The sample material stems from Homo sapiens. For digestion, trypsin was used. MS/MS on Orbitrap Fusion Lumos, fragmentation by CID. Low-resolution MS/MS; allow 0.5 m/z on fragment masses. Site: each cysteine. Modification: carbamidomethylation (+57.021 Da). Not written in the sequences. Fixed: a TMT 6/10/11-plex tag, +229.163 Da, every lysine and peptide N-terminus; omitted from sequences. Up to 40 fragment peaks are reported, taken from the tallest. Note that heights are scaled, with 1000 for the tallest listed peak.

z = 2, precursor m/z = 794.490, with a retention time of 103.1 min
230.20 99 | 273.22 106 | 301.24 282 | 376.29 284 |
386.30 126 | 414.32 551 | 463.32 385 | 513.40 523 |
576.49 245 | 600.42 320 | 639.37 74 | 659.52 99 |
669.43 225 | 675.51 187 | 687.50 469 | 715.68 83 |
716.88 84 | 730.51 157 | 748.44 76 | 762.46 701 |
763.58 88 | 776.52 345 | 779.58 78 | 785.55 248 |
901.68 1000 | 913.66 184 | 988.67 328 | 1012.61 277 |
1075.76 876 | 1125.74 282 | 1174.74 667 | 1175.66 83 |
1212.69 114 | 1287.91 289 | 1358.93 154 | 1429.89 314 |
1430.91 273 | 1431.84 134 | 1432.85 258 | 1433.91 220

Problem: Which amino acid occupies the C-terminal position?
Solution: K = lysine.

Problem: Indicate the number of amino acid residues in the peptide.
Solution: Residues: 11.

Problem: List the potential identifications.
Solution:
#1 AIVSSPEVISK, 0.99

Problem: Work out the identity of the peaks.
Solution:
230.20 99 ? | 273.22 106 a1 | 301.24 282 b1 | 376.29 284 y1 |
386.30 126 a2 | 414.32 551 b2 | 463.32 385 y2 | 513.40 523 b3 |
576.49 245 y3 | 600.42 320 b4 | 639.37 74 ? | 659.52 99 a5 |
669.43 225 b5-H2O | 675.51 187 y4 | 687.50 469 b5 | 715.68 83 ? |
716.88 84 ? | 730.51 157 ? | 748.44 76 ? | 762.46 701 ? |
763.58 88 ? | 776.52 345 ? | 779.58 78 ? | 785.55 248 precursor-H2O^2+ |
901.68 1000 y6 | 913.66 184 b7 | 988.67 328 y7 | 1012.61 277 b8 |
1075.76 876 y8 | 1125.74 282 b9 | 1174.74 667 y9 | 1175.66 83 y9 13C |
1212.69 114 b10 | 1287.91 289 y10 | 1358.93 154 ? | 1429.89 314 ? |
1430.91 273 ? | 1431.84 134 ? | 1432.85 258 ? | 1433.91 220 ?

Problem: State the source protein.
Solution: Cullin-9 (CUL9, Q8IWT3), residues 2131 to 2141.

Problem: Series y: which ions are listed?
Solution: y1, y2, y3, y4, y6, y7, y8, y9 and y10.

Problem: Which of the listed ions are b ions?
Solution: b1, b2, b3, b4, b5, b7, b8, b9 and b10.

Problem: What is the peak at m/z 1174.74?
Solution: Peak m/z 1174.74 -> y9: the last 9 residues (VSSPEVISK), charge 1+.